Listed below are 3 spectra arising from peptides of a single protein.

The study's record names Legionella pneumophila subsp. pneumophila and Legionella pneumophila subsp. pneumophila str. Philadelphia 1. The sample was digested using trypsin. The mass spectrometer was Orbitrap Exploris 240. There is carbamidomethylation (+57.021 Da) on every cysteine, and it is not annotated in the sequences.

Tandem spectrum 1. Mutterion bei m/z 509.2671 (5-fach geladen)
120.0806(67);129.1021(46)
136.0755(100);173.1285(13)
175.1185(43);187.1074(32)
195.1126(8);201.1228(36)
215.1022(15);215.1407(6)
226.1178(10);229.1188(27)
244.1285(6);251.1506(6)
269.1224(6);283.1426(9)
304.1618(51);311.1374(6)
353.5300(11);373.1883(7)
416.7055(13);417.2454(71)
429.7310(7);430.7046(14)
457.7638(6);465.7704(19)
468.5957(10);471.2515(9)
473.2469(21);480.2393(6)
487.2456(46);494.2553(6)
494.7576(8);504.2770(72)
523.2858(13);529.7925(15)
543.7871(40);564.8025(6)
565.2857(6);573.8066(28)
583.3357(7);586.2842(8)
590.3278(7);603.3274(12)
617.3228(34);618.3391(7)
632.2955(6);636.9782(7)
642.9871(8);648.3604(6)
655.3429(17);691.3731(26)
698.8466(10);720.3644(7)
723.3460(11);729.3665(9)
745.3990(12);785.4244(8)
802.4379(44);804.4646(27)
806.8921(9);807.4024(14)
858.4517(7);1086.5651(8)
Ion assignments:
175.1185,y1
304.1618,y2
417.2454,y3
504.2770,y4
802.4379,y7
465.7704,y8^2+
523.2858,y9^2+
573.8066,y10^2+
655.3429,y11^2+
785.4244,y13^2+
229.1188,b2
471.2515,b4
586.2842,b5
723.3460,b6
430.7046,b7^2+
487.2456,b8^2+
1086.5651,b9
543.7871,b9^2+
617.3228,b10^2+
698.8466,b11^2+
806.8921,b13^2+
244.1285,y4-17^2+
564.8025,y10-18^2+
720.3644,y12-17^2+
201.1228,a2
251.1506,int HL
283.1426,int FY-28
311.1374,int FY
120.0806,imm F
136.0755,imm Y
Best hit: VENKDHHLIFYTDKGQLSIER (99%)

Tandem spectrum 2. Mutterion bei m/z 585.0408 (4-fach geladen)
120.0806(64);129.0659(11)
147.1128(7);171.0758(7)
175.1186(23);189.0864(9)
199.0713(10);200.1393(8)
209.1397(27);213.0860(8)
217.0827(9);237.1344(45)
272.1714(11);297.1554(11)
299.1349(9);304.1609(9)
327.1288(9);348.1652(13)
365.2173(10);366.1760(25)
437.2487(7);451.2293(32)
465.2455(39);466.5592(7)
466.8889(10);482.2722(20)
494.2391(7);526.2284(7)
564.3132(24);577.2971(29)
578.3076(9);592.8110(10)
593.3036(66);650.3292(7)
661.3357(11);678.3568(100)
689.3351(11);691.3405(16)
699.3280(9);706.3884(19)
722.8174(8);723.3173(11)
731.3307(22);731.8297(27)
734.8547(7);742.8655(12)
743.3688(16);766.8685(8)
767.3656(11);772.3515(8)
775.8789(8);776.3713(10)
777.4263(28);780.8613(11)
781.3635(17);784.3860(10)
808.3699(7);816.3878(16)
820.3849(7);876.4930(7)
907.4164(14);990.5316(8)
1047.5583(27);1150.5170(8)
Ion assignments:
175.1186,y1
304.1609,y2
451.2293,y3
564.3132,y4
678.3568,y5
777.4263,y6
876.4930,y7
990.5316,y8
1047.5583,y9
592.8110,y10^2+
742.8655,y13^2+
816.3878,y14^2+
237.1344,b2
366.1760,b3
465.2455,b4
593.3036,b5
297.1554,b5^2+
706.3884,b6
731.3307,b13^2+
780.8613,b14^2+
661.3357,y5-17
784.3860,y14-64^2+
348.1652,b3-18
722.8174,b13-17^2+
772.3515,b14-17^2+
209.1397,a2
437.2487,a4
120.0806,imm F
723.3173,b13-17^2+ isotope
731.8297,b13^2+ isotope
743.3688,y13^2+ isotope
781.3635,b14^2+ isotope
Best hit: HVEVQIM(ox)ADNHGNVVNLFER (99%)

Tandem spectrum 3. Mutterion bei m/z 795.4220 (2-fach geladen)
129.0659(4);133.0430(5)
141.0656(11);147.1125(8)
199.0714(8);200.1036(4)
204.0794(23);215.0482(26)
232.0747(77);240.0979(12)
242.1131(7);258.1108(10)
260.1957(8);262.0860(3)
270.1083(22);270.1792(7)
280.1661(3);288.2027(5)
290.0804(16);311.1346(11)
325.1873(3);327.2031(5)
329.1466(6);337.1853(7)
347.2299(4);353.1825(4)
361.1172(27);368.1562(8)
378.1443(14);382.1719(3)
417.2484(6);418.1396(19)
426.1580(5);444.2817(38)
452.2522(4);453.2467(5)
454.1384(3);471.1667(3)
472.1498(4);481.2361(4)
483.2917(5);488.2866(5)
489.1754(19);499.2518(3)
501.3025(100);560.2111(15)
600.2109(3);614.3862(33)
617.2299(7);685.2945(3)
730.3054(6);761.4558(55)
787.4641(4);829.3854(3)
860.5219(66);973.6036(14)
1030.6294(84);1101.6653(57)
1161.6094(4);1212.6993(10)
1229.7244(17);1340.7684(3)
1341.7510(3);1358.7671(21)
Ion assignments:
147.1125,y1
260.1957,y2
347.2299,y3
444.2817,y4
501.3025,y5
614.3862,y6
761.4558,y7
860.5219,y8
973.6036,y9
1030.6294,y10
1101.6653,y11
1229.7244,y12
1358.7671,y13
232.0747,b2
361.1172,b3
489.1754,b4
560.2111,b5
617.2299,b6
829.3854,b8
483.2917,y5-18
1212.6993,y12-17
1341.7510,y13-17
471.1667,b4-18
472.1498,b4-17
600.2109,b6-17
204.0794,a2
129.0659,int AG
200.1036,int QA
242.1131,int GPS
262.0860,int CE-28
270.1792,int GIV
290.0804,int CE
311.1346,int EQA-18
329.1466,int EQA
417.2484,int GIVF
418.1396,int CEQ
133.0430,imm C(cam)
Best hit: ACEQAGIVFIGPSIK (99%)

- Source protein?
  Biotin carboxylase (lpg1829, Q5ZUG9, Legionella pneumophila).

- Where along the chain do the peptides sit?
  ACEQAGIVFIGPSIK (117-131), HVEVQIMADNHGNVVNLFER (231-250), VENKDHHLIFYTDKGQLSIER (570-590).

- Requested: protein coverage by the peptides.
  8%, that is 56 of 677 residues.